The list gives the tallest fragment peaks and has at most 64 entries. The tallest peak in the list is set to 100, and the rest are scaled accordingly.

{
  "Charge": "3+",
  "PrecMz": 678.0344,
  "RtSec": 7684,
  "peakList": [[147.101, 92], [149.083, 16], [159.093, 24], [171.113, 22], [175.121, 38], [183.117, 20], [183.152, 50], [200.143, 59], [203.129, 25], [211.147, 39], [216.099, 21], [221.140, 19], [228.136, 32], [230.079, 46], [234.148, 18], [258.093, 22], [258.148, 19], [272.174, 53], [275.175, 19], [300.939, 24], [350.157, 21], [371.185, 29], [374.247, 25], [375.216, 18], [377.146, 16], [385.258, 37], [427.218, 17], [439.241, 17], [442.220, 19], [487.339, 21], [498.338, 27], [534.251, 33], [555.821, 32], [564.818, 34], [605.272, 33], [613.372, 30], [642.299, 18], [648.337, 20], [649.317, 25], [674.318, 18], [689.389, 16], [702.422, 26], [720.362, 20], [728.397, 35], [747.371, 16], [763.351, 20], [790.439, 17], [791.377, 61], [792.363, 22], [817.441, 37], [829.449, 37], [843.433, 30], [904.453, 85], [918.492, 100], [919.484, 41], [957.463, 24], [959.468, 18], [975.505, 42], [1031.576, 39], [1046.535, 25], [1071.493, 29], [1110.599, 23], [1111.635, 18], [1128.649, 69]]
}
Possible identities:
1. APC(+57.02)IYWLPLTDSQIVQK (firm, 99%)
Molecular formula: C94H146N22O26S; Cleavages seen: 9 of 16; Organism: Homo sapiens; Observed mass: 2031.081 Da
Explained peaks: y2 +QK at 275.175, y3 +V at 374.247, y6 +SQI at 702.422, y7 +D at 817.441, y8 +T at 918.492, y9 +L at 1031.576, y10 +P at 1128.649, y10 2+ at 564.818, b4 at 442.220, b5 +Y at 605.272, b7 +WL at 904.453, y2-NH3 at 258.148, y10-H2O at 1110.599, y10-H2O 2+ at 555.821, imm W at 159.093

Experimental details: Source species: Homo sapiens. The sample: strain: HK-2; material: cells; treatment: sodium oxalate. Proteolysis: trypsin. Data were collected with HCD fragmentation on Q Exactive.